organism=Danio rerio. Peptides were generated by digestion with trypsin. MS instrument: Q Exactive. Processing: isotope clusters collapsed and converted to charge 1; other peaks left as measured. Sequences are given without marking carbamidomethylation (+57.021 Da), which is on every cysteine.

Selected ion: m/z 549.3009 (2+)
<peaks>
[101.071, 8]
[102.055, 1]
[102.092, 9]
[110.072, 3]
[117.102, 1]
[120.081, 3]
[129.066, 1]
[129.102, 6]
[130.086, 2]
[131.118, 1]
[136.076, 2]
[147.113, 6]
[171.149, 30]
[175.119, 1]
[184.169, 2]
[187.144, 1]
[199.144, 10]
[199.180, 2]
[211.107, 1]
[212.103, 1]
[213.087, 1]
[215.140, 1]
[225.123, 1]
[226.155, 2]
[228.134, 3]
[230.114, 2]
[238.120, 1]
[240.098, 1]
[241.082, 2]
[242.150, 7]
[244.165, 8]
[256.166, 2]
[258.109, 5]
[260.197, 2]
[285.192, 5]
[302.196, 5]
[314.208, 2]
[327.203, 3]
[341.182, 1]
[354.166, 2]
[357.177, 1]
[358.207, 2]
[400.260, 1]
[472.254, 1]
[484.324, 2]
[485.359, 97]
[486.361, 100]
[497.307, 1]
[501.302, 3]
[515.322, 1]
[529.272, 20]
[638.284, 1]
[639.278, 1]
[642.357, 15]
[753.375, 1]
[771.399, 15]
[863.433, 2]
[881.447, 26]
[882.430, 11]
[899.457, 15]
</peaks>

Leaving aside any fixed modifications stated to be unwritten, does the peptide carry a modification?
Negative.

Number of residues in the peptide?
It has 10 residues.

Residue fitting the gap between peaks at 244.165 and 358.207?
The difference is 114.042, which corresponds to asparagine (N), residue mass 114.043.

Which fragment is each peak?
101.071 (imm Q); 102.055 (imm E); 129.102 (y1-H2O); 130.086 (y1-NH3); 147.113 (y1); 171.149 (a2); 199.144 (b2); 226.155 (y2-H2O); 244.165 (y2); 327.203 (b3); 341.182 (y3-NH3); 357.177 (VQE internal); 358.207 (y3); 472.254 (y4); 529.272 (y5); 642.357 (y6); 771.399 (y7); 881.447 (y8-H2O); 882.430 (y8-NH3); 899.457 (y8)

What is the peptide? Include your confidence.
VVQELGNNPK [99%]

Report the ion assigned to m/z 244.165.
The peak at m/z 244.165 is y2: the last 2 residues (PK), charge 1+.

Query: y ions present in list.
y1, y2, y3, y4, y5, y6, y7 and y8.

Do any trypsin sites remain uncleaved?
Missed sites: 0.

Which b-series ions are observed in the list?
b2 and b3.